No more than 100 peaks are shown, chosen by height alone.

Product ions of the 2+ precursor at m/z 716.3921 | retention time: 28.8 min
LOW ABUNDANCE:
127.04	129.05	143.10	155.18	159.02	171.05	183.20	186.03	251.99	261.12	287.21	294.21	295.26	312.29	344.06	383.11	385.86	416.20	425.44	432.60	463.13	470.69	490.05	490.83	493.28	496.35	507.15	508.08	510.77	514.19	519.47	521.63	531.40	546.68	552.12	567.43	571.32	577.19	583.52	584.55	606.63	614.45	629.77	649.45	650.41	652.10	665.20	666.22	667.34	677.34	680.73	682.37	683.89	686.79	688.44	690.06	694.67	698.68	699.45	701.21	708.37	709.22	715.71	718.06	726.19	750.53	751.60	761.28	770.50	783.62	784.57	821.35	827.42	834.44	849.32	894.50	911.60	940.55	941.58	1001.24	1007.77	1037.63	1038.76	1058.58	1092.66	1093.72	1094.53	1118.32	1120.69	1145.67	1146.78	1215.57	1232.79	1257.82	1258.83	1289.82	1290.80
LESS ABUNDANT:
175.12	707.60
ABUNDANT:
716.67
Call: K[Methyl]GSSFQTVSALHR [high]
Chemical formula: C62H102N20O19 | Theoretical neutral mass: 1430.7630 Da | Matched intensity: 21% | Bond coverage: 12 of 12 | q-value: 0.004 | Measured neutral mass: 1430.770 Da | Order taken from the database: none
Ion assignments: precursor-H2O++ at 707.60, y1 at 175.12, y12 at 1289.82, y7 at 783.62, y12 M+1 at 1290.80, y9 at 1058.58, y8 at 911.60, b12 at 1257.82, y11 at 1232.79, y5 at 583.52, b11 at 1120.69, b6 at 649.45, y10 at 1145.67, y2-NH3 at 295.26, y7 M+1 at 784.57, y2 at 312.29, b7 at 750.53, b3 at 287.21, y3 at 425.44, b2-NH3 at 183.20, y5 M+1 at 584.55, b12 M+1 at 1258.83, y10 M+1 at 1146.78, y4 at 496.35

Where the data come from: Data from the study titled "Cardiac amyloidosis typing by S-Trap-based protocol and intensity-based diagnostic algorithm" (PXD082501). The origin of the sample is Homo sapiens. Experimental condition: material: endomyocardial biopsy, amyloid-rich microdissected area; clinical group: cardiac amyloidosis; extract: S-Trap tryptic digest. The protease used was trypsin. The spectra come from Orbitrap Fusion, and fragmentation was by HCD. The fragment scans are low resolution (about ±0.5 m/z).